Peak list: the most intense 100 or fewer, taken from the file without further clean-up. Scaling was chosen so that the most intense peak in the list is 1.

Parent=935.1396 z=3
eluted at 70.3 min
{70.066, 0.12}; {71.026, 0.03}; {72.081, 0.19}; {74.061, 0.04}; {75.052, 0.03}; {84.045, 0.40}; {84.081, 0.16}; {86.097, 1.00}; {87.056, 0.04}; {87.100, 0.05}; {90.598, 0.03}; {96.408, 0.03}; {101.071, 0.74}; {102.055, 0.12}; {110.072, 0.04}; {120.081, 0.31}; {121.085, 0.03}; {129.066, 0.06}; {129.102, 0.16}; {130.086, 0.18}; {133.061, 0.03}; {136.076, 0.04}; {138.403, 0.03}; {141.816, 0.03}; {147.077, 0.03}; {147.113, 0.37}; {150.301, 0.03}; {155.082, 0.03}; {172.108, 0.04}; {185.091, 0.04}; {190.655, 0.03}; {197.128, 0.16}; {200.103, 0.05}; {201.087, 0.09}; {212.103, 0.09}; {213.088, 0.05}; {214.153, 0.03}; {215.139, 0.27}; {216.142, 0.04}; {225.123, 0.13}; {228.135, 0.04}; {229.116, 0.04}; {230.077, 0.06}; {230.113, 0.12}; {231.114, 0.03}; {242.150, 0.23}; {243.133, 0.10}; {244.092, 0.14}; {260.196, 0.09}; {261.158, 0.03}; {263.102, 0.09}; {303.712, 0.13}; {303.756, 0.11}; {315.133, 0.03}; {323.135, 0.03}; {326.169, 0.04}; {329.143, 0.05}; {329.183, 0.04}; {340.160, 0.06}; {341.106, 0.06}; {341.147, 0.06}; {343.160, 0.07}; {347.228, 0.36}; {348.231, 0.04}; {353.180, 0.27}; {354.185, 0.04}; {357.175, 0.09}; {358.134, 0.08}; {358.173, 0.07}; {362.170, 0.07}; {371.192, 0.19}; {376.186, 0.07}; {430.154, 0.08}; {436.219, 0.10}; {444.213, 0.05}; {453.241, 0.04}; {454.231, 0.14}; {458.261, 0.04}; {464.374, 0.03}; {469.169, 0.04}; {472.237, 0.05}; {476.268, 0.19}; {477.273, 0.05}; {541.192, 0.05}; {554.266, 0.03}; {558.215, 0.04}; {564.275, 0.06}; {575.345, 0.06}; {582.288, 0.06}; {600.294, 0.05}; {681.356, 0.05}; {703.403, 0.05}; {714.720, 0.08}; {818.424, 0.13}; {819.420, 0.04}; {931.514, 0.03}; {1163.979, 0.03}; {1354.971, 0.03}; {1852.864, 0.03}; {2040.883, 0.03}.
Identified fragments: y1 = 147.113; y1^2 = 74.061; y2 = 260.196; y3 = 347.228; y4 = 476.268; y5 = 575.345; y6 = 703.403; y7 = 818.424; y8 = 931.514; b2 = 243.133; b3 = 371.192; b4 = 472.237; b5 = 600.294; y1-18 = 129.102; y1-17 = 130.086; y4-18 = 458.261; b2-18 = 225.123; b3-18 = 353.180; b4-18 = 454.231; b5-18 = 582.288; b6-18 = 681.356; a1 = 102.055; a2 = 215.139; internal-QA-28 = 172.108; internal-QA = 200.103; internal-AE = 201.087; internal-QT-18 = 212.103; internal-IQ-28 = 214.153; internal-QV = 228.135; internal-LD = 229.116; internal-ND = 230.077; internal-QT = 230.113; internal-IQ = 242.150; internal-EN = 244.092; internal-FL = 261.158; internal-DF = 263.102; internal-QAE = 329.143; internal-TQV = 329.183; internal-QTQ-18 = 340.160; internal-QVD = 343.160; internal-DQL = 357.175; internal-NDQ = 358.134; internal-QTQ = 358.173; internal-VDF = 362.170; internal-DFL = 376.186; internal-AEND = 430.154; imm V = 72.081; imm E-18 = 84.045; imm K-17 = 84.081; imm L/I = 86.097; imm N = 87.056; imm Q = 101.071; imm F = 120.081; imm L/I+i = 87.100; imm F+i = 121.085; a2+i = 216.142; y3+i = 348.231; b3-18+i = 354.185; y4+i = 477.273
Assignment: EIQTQVDFLQAENDQLLDQVESLK, probability 99%
Modifications: none | Molecular formula: C121H195N31O45 | Error: +1.7 ppm | Backbone bonds with an ion: 12 of 23 | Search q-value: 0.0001 | Stretches of unproven order: E1-I2, V6-L16

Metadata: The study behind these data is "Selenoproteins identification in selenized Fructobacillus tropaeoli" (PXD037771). Derived from Fructobacillus tropaeoli. Conditions of this sample: strain: CRL 2034; material: cell-free extract; medium: MRSf; time: 24 h growth; extract: size-exclusion chromatography selenium peak fraction, trypsin digest. Protease: trypsin. The spectra come from Q Exactive HF, and fragmentation was by HCD.